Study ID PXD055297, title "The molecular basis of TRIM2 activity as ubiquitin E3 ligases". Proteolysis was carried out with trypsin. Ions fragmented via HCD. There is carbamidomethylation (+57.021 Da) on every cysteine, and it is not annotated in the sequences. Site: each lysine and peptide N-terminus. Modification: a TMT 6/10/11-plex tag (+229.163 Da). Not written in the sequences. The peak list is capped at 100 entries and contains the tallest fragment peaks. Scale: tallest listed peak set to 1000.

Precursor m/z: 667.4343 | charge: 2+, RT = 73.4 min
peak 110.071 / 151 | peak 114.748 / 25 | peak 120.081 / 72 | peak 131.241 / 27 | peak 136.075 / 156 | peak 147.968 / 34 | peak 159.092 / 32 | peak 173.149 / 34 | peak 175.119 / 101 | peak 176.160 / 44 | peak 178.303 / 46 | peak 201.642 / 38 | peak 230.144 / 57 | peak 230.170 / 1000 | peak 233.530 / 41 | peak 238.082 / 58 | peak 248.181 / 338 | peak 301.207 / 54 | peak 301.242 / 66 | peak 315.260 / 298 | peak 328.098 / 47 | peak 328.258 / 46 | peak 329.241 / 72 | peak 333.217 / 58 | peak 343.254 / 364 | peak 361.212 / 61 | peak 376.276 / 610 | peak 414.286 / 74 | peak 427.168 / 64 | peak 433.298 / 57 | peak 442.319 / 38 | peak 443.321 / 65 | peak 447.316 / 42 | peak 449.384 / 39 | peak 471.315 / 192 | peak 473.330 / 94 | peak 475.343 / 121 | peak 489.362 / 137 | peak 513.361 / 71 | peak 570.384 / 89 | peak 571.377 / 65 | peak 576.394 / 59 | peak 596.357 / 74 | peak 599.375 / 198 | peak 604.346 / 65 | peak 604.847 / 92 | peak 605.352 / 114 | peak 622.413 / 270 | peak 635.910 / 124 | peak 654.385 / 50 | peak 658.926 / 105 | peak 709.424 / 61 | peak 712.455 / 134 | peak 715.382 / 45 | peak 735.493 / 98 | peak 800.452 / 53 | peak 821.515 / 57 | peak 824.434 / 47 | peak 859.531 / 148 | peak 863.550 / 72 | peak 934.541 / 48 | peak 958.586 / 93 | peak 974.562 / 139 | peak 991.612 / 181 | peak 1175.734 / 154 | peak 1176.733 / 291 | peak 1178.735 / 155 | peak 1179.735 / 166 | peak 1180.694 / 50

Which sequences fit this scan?
#1 IQQIFVK (99%)

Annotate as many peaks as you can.
230.170 = whole tag, 376.276 = y1, 343.254 = b1, 315.260 = a1, 622.413 = y3, 599.375 = b3, 471.315 = b2, 991.612 = y6, 859.531 = b5, 712.455 = b4, 475.343 = y2, 658.926 = p-NH3^2, 735.493 = y4, 958.586 = b6, 120.081 = immonium F, 863.550 = y5, 571.377 = a3, 443.321 = a2

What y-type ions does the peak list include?
y1, y2, y3, y4, y5 and y6.

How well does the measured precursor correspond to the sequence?
The error is +0.4 ppm, given a calculated m/z of 667.4340.

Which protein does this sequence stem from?
Sterol regulatory element-binding protein cleavage-activating protein (Scap, Q6GQT6, Mus musculus), residues 93 to 99.